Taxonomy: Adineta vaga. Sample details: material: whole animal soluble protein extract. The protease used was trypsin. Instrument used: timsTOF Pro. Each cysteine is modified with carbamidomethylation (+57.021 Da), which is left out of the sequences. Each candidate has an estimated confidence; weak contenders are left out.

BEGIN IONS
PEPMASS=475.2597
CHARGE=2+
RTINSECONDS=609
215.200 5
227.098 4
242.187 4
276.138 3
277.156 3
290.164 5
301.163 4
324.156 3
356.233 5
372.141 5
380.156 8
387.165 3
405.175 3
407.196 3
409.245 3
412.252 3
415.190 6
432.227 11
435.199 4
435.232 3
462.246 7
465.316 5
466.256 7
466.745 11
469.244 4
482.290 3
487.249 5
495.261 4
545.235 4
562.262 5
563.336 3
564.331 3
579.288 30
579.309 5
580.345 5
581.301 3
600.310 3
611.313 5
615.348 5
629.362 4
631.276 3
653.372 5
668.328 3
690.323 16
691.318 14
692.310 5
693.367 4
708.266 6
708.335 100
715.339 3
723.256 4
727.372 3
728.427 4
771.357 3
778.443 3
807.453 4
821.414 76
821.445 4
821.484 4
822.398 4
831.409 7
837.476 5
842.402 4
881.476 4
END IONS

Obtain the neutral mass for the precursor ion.
Evaluating 2 × (m/z − 1.00728) gives 948.505 Da.

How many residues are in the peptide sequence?
Residues: 7.

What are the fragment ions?
242.187 (b2), 276.138 (internal FQ), 415.190 (y3-17), 432.227 (y3), 466.256 (prec-18(2+)), 466.745 (prec-17(2+)), 562.262 (y4-17), 579.288 (y4), 690.323 (y5-18), 691.318 (y5-17), 708.335 (y5), 821.414 (y6)

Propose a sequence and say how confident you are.
KIEFQER
Confidence: 90%

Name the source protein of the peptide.
Structural maintenance of chromosomes protein (EDS130_LOCUS8722, A0A813Y440, Adineta ricciae), residues 891 to 897; the same sequence is also encoded elsewhere (other genes: 14).

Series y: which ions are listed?
y3, y4, y5 and y6.